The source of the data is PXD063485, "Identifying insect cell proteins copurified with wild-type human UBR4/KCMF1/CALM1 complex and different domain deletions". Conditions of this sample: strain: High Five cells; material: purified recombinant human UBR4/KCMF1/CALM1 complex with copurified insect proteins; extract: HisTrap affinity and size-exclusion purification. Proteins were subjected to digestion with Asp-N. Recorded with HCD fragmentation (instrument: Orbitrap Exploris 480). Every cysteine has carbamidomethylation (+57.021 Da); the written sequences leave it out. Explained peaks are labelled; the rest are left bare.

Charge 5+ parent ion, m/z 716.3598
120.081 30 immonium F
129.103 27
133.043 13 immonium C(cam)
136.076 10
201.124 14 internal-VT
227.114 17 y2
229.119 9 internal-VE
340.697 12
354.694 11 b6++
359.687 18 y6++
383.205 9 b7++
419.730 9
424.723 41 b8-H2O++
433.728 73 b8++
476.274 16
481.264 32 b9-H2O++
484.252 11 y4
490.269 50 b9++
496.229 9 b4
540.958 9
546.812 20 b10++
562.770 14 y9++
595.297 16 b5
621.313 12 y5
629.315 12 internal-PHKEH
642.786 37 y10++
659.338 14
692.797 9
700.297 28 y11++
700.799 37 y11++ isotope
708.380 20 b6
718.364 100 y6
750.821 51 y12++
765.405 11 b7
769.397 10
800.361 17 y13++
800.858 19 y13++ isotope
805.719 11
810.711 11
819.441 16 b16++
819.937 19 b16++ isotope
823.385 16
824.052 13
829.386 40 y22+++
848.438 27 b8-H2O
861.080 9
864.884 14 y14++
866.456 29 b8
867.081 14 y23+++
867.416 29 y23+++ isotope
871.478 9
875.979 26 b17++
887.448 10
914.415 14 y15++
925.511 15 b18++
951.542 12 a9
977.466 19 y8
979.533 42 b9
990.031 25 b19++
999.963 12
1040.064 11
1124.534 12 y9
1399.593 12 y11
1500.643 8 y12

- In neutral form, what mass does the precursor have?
  3576.763 Da, i.e. (m/z − 1.00728) × 5.

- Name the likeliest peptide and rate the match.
  DSHRVIGTLLGTSDKGIVEVTN(deam)CFCVPHKEHA (prob. 99%)

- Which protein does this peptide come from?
  Eukaryotic translation initiation factor 3 subunit F (LOC113506587, A0A7E5WWK3), residues 27 to 58.

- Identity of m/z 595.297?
  Assignment for m/z 595.297: b5, i.e. the first 5 residues (DSHRV), charge 1+.

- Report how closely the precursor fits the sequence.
  Compared with the calculated m/z (716.3563), the error amounts to +4.8 ppm.